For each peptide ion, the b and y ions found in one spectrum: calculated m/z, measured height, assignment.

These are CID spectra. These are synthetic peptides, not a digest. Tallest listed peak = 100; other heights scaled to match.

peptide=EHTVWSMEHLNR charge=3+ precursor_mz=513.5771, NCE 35
267.11	12	b2
270.16	8	y4²⁺
402.25	4	y3
443.71	23	y7²⁺
500.71	4	b8²⁺
536.75	73	y8²⁺
539.30	8	y4
586.29	23	y9²⁺
636.81	100	y10²⁺

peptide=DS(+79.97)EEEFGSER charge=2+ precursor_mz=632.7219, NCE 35
283.03	4	b2
304.16	12	y2
362.67	1	y6²⁺
391.19	14	y3
412.08	3	b3
427.19	2	y7²⁺
448.22	100	y4
491.71	5	y8²⁺
541.12	17	b4
575.21	90	y9²⁺
595.28	84	y5
670.16	28	b5
724.33	36	y6
817.23	8	b6
853.37	22	y7
874.25	3	b7
961.28	2	b8
982.41	8	y8
1090.32	2	b9

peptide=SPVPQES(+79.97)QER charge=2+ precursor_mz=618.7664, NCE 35
185.09	4	b2
284.16	30	b3
304.16	2	y2
381.21	1	b4
428.66	56	y6²⁺
432.22	5	y3
477.19	91	y7²⁺
509.27	5	b5
526.72	39	y8²⁺
575.25	6	y9²⁺
599.22	7	y4
638.31	3	b6
728.26	3	y5
856.32	15	y6
953.37	100	y7
1052.44	3	y8
1062.41	2	b9

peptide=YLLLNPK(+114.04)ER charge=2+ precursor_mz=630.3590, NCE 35
277.15	35	b2
304.16	6	y2
322.18	2	y4²⁺
379.20	6	y5²⁺
390.24	43	b3
435.74	3	y6²⁺
478.78	2	b7²⁺
492.29	26	y7²⁺
503.32	19	b4
543.30	2	b8²⁺
546.30	6	y3
548.83	22	y8²⁺
617.37	22	b5
643.35	78	y4
714.42	2	b6
757.40	100	y5
870.48	40	y6
956.56	2	b7
983.56	27	y7
1085.60	2	b8
1096.65	1	y8

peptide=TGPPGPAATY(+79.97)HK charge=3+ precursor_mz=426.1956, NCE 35
159.08	8	b2
256.13	3	b3
314.63	1	y4²⁺
410.20	1	b5
462.70	3	y8²⁺
511.23	34	y9²⁺
559.76	100	y10²⁺
588.27	8	y11²⁺